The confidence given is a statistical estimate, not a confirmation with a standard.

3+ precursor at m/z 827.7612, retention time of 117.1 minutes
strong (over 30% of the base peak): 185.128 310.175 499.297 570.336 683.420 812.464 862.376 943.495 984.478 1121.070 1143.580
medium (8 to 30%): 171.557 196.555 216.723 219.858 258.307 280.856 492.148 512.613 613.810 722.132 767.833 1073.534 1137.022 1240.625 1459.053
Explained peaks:
y4 499.30
y5 +A 570.34
y6 +L 683.42
y7 +E 812.46
y8 +M 943.50
y10 +AE 1143.58
Matches:
* LQEANARLEAELAEMELAPVQR	strong, 90%
Monoisotopic mass: 2480.2693 Da; Precursor error: -3.0 ppm; Backbone bonds with an ion: 6 of 21; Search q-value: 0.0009; Taxon: Sparus aurata; Measured neutral mass: 2480.262 Da; Order not shown by the fragments: L1-L12, A13-E14, P19-R22

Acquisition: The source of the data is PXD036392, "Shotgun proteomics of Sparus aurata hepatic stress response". Species: Sparus aurata. Recorded for this sample: material: liver; trial: overcrowding; time: 54 days. Proteins were proteolysed with trypsin. Mass spectrometer: Q Exactive.